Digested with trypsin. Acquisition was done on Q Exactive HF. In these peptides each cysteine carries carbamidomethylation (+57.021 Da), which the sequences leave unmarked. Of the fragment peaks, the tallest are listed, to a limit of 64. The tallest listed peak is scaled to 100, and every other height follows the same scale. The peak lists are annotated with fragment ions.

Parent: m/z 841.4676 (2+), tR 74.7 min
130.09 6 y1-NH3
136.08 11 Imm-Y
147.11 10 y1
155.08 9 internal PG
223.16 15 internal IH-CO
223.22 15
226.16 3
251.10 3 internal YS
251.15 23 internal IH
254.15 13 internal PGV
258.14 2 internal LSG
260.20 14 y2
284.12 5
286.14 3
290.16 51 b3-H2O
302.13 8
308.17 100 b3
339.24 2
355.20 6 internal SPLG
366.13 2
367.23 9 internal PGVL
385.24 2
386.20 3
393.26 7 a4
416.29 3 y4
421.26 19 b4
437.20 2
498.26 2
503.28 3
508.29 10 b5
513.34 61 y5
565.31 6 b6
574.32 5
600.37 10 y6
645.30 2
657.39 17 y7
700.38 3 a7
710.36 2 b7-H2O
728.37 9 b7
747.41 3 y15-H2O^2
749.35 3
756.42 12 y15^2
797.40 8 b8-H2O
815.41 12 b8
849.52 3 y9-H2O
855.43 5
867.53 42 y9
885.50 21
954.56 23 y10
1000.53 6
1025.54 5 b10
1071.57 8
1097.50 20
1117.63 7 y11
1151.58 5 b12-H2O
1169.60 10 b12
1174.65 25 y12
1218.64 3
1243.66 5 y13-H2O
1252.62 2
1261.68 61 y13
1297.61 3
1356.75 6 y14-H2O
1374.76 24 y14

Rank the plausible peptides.
GIHLSGYSPLGSPGVLK
Reliability: high
Apparently also in the isolation window: VSDYFADPTLAVEQK (2+, m/z 841.92): 302.13 (b3), 503.28 (y4), 574.32 (y5), 885.50 (y8), 1000.53 (y9), 1071.57 (y10), 1218.64 (y11)